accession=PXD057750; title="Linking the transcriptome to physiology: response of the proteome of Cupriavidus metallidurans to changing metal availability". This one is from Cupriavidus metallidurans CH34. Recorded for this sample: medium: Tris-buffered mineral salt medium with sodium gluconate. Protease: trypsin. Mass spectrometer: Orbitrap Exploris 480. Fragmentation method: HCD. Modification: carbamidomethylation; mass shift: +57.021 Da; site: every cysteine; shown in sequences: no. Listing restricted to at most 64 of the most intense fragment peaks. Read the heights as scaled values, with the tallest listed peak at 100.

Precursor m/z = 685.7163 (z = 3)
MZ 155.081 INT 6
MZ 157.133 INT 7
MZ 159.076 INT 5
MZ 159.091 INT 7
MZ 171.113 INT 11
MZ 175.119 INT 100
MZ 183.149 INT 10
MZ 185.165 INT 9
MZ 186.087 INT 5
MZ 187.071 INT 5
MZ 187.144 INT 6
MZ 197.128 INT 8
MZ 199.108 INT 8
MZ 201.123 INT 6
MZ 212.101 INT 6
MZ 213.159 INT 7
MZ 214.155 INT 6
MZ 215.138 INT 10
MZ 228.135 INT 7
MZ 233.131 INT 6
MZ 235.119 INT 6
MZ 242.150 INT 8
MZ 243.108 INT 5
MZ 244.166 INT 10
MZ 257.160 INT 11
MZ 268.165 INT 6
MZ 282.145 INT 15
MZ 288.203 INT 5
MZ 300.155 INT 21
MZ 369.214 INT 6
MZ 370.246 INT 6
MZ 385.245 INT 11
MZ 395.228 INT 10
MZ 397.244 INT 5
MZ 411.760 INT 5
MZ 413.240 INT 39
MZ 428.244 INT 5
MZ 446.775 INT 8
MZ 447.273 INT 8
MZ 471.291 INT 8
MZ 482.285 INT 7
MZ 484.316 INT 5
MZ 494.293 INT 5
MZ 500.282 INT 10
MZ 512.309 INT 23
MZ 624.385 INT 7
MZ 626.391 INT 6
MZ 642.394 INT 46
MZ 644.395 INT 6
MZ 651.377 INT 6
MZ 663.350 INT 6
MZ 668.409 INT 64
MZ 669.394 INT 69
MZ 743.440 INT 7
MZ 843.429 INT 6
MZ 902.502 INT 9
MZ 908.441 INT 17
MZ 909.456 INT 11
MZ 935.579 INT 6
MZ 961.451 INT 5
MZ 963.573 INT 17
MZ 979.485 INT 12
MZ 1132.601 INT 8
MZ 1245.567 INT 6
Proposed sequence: VNRLPLGAAALAGTSYPIDR (0.90)
PTMs: none | Calculated monoisotopic mass: 2054.1273 Da | Mass error: -0.1 ppm | Intensity explained: 26% | Bond coverage: 7 of 19 | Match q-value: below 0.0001 | Protein: Argininosuccinate lyase (argH, Q1LJQ2) | Protein positions: 197-216 | Taxon: Cupriavidus metallidurans | Observed mass: 2054.127 Da | Order not shown by the fragments: V1-A9, G13-S15, P17-D19
Fragment annotation:
y1 175.12
int LGA 242.15
int PLG 268.17
b9²⁺ 446.78
b9²⁺ isotope 447.27
b10²⁺ 482.29
y4 500.28
y5 663.35
y8 908.44
a10 935.58
b10 963.57
y9 979.49